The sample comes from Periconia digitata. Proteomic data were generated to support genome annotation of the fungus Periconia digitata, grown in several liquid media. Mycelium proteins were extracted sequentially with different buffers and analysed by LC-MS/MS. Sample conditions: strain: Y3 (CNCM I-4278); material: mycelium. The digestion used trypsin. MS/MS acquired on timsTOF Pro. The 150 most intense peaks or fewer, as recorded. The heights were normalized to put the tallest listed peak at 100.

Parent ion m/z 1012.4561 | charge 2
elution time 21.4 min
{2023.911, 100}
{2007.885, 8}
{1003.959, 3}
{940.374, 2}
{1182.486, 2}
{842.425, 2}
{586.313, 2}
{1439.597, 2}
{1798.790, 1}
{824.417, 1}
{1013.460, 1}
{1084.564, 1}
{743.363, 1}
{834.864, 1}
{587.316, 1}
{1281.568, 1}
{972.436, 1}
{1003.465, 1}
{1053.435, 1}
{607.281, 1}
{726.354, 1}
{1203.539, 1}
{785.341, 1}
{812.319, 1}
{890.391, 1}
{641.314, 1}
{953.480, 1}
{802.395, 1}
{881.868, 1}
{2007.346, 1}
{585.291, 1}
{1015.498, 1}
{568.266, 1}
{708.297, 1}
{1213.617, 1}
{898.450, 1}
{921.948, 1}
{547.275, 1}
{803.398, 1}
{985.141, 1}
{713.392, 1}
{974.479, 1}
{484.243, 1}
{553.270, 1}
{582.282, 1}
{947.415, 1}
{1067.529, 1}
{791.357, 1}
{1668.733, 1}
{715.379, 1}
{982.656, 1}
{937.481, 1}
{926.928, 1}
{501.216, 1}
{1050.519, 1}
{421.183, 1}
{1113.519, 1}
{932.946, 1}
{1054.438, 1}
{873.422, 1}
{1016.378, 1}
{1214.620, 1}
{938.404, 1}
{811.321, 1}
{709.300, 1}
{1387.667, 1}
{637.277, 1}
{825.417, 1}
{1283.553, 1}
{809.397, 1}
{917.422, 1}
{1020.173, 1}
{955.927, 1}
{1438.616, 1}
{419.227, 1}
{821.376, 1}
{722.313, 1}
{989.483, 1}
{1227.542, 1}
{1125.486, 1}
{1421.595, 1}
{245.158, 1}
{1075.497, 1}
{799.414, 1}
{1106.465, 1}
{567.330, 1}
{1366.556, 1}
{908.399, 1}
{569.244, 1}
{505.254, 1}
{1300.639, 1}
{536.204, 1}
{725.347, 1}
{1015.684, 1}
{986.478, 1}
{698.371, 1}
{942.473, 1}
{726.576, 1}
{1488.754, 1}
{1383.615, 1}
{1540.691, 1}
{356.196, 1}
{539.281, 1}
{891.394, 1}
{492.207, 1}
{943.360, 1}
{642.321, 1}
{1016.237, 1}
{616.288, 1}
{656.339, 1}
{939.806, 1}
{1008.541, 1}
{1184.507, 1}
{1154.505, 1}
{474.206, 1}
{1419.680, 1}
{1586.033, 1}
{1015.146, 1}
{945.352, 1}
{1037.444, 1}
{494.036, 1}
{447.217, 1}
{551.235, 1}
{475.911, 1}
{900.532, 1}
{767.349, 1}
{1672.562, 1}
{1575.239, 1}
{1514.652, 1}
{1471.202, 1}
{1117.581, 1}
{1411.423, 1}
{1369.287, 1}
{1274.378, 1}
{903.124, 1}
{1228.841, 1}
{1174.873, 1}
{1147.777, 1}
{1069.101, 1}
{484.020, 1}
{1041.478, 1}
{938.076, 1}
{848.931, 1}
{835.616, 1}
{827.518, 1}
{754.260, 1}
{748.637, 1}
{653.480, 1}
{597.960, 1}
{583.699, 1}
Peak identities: 421.18: y3 +MDR; 536.20: y4 +D; 811.32: y7 +SST; 940.37: y8 +E; 1053.44: y9 +I; 1182.49: y10 +E; 1281.57: y11 +V; 1439.60: y13 +GT; 1540.69: y14 +T; 1668.73: y15 +Q; 834.86: y15^2; 955.93: y17^2 +NQ; 356.20: b3 +INQ; 484.24: b4 +Q; 585.29: b5 +T; 743.36: b7 +GT; 842.43: b8 +V; 1084.56: b10 +EI; 1213.62: b11 +E; 1300.64: b12 +S; 1387.67: b13 +S; 1421.60: y13-H2O; 890.39: y16-NH3^2; 947.42: y17-NH3^2; 568.27: b5-NH3; 725.35: b7-H2O; 824.42: b8-H2O; 953.48: b9-H2O; 1067.53: b10-NH3; 1003.47: precursor-H2O^2; 1003.96: precursor-NH3^2; 2023.91: precursor; 825.42: b8-H2O M+1; 1054.44: y9 M+1; 1214.62: b11 M+1
Assignment: INQQTGTVEIESSTDMDR 60%
Measured neutral mass: 2022.898 Da